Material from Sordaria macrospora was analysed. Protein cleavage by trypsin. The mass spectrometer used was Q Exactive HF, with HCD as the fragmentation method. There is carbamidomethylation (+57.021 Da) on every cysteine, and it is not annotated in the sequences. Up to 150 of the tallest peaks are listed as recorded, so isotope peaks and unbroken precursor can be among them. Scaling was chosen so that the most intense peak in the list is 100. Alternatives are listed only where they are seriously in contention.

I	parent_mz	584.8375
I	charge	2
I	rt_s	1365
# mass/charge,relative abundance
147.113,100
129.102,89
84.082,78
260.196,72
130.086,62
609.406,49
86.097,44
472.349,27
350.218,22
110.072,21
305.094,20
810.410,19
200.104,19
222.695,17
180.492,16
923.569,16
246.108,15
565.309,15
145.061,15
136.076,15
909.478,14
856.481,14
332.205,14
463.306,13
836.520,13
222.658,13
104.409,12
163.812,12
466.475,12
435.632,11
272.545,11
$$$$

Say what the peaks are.
84.082 = imm(K-17); 86.097 = imm(L/I); 110.072 = imm(H); 129.102 = y1-18; 130.086 = y1-17; 145.061 = b2; 147.113 = y1; 246.108 = b3; 260.196 = y2; 350.218 = int. HLV; 463.306 = int. LHLV; 472.349 = y4; 609.406 = y5; 810.410 = b8; 909.478 = b9; 923.569 = y8

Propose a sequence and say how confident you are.
  SGTSNLHLVLK [0.99]